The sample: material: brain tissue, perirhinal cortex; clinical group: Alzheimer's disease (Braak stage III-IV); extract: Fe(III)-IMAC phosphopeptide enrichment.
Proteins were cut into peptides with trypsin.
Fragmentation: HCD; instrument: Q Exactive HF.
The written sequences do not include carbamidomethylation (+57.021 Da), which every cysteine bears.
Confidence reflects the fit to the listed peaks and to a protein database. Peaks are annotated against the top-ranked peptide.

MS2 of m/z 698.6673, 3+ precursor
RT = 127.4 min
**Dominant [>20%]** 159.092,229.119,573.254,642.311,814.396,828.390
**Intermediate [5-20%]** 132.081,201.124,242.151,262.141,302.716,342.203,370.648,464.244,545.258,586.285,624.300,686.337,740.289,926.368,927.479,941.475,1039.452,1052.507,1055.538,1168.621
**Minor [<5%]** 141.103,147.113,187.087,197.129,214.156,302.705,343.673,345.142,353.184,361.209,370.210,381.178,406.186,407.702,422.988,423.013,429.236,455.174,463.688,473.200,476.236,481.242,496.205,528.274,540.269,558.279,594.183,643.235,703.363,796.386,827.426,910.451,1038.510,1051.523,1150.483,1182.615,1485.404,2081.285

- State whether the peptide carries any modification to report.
  Yes. On the peptide: phosphorylation on S13.

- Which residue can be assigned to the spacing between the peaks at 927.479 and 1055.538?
  A difference of 128.059 is observed; it matches glutamine (Q), residue mass 128.059.

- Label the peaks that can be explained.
  y1 147.113; imm(W) 159.092; a2 201.124; int QL-CO 214.156; b2 229.119; int QL 242.151; y2 262.141; b3 342.203; int SEQ 345.142; y3 361.209; int QQL 370.210; y6(2+) 370.648; b4 429.236; y7-NH3(2+) 455.174; y7(2+) 463.688; int SEQQ 473.200; y4 476.236; b5-H2O 540.269; y5-H3PO4 545.258; b5 558.279; int PS[Phospho]DVD 594.183; y6-H3PO4 642.311; y5 643.235; b6 686.337; y6 740.289; b7-H2O 796.386; b7 814.396; y7-H3PO4 828.390; b8-NH3 910.451; y7 926.368; b8 927.479; y8-H3PO4 941.475; b9-NH3 1038.510; y8 1039.452; b9 1055.538; y9-NH3 1150.483; b10 1168.621; y10-H3PO4 1182.615

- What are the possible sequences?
  1. VELSEQQLQLWPS[Phospho]DVDK [99%]

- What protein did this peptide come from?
  2',3'-cyclic-nucleotide 3'-phosphodiesterase (CNP, P09543), residues 300 to 316.

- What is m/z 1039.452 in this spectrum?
  The ion at m/z 1039.452 is y8, corresponding to the last 8 residues (LWPSDVDK), charge 1+.

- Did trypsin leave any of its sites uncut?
  It has none.